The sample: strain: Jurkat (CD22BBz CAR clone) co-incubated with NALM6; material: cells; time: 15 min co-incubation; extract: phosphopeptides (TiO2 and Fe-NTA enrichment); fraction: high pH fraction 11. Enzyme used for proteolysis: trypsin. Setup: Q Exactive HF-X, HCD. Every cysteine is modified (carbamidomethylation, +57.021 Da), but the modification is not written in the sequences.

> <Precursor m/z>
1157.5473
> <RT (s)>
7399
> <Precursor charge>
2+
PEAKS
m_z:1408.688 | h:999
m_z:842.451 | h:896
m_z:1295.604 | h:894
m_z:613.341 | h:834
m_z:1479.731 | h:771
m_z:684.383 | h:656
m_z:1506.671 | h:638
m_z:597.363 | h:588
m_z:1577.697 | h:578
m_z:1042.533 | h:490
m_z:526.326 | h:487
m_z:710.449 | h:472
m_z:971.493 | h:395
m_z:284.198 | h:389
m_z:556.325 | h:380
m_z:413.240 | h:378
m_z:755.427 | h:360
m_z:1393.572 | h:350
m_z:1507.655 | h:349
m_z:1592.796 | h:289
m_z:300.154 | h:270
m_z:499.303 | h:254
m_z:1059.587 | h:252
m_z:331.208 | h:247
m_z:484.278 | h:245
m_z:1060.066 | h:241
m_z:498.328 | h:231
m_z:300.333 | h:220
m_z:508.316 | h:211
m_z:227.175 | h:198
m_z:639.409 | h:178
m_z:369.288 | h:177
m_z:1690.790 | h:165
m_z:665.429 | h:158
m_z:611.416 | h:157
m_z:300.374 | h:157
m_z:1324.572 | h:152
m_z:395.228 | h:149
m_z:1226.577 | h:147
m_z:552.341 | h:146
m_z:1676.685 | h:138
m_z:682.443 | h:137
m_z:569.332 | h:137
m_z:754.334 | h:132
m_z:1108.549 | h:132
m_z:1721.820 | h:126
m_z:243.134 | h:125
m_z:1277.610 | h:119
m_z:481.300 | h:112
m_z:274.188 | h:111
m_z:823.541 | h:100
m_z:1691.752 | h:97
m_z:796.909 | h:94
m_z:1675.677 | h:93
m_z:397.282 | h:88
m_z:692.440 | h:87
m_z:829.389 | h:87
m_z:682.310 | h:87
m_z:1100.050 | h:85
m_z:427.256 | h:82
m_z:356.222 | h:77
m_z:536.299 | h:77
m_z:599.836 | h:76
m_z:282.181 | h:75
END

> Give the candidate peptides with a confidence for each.
- LLGLELALS[Phospho]S[Phospho]DAESAAGGPAGVR, 99%

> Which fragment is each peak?
* 274.188 = y2 +VR
* 331.208 = y3 +G
* 499.303 = y5 +PA
* 556.325 = y6 +G
* 613.341 = y7 +G
* 684.383 = y8 +A
* 755.427 = y9 +A
* 842.451 = y10 +S
* 971.493 = y11 +E
* 1042.533 = y12 +A
* 1324.572 = y14 +S[Phospho]D
* 1675.677 = y17 +ALS[Phospho]
* 227.175 = b2 +LL
* 284.198 = b3 +G
* 397.282 = b4 +L
* 526.326 = b5 +E
* 639.409 = b6 +L
* 710.449 = b7 +A
* 823.541 = b8 +L
* 1226.577 = y14-H3PO4
* 1393.572 = y15-H3PO4
* 1506.671 = y16-H3PO4
* 1577.697 = y17-H3PO4
* 1690.790 = y18-H3PO4
* 508.316 = b5-H2O
* 692.440 = b7-H2O
* 369.288 = a4
* 498.328 = a5
* 611.416 = a6
* 1108.549 = parent-H3PO4^2+
* 243.134 = int. LE
* 300.154 = int. GLE
* 356.222 = int. LEL
* 413.240 = int. LGLE
* 427.256 = int. LELA
* 1676.685 = y17 isotope

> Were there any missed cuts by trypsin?
No site was missed.